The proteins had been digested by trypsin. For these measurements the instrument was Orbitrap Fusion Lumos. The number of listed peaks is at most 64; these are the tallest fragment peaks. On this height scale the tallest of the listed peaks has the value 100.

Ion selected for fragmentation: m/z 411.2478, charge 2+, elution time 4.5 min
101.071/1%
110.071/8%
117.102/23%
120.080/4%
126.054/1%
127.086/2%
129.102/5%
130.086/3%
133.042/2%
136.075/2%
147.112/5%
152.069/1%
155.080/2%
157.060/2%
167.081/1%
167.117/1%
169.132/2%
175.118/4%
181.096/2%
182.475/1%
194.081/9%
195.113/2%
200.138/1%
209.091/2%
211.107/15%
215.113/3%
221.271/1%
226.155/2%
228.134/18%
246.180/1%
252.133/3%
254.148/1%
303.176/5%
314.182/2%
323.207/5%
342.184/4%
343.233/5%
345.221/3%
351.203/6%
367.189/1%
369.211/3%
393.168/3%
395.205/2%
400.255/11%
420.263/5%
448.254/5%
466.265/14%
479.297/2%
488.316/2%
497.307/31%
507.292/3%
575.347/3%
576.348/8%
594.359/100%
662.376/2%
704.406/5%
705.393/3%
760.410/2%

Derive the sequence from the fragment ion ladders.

The precursor ion (m/z 411.2478, charge 2+) has a neutral mass of 820.481 Da.

Stepping through the y ions from the C-terminus, beginning from water plus a proton (19.018):
y1 147.112: +128.094 = K
y2 246.180: +99.068 = V
y3 343.233: +97.053 = P
y4 400.255: +57.022 = G
y5 497.307: +97.052 = P
y6 594.359: +97.052 = P
What is left from the last y ion to MH+: 227.13 = perhaps A + R, or L/I + N, or Q + V (order unknown)

These steps get as far as [227.13 Da]PPGPVK, leaving the gaps open.

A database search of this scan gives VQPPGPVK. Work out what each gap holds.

Gap 227.13 -> VQ (227.127)
Whole peptide: calculated 820.481 Da, measured 820.481.

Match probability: 0.99
Peak assignments: {"imm. Q": 101.071, "internal-PG-28": 127.086, "y1-18": 129.102, "y1-17": 130.086, "y1": 147.112, "internal-PG": 155.080, "internal-PP-28": 167.117, "internal-PP": 195.113, "a2": 200.138, "b2-17": 211.107, "b2": 228.134, "y2": 246.180, "internal-PPG": 252.133, "internal-GPV": 254.148, "y3": 343.233, "internal-PGPV": 351.203, "y4": 400.255, "internal-PPGPV": 448.254, "y5": 497.307, "y6": 594.359, "y7-17": 705.393}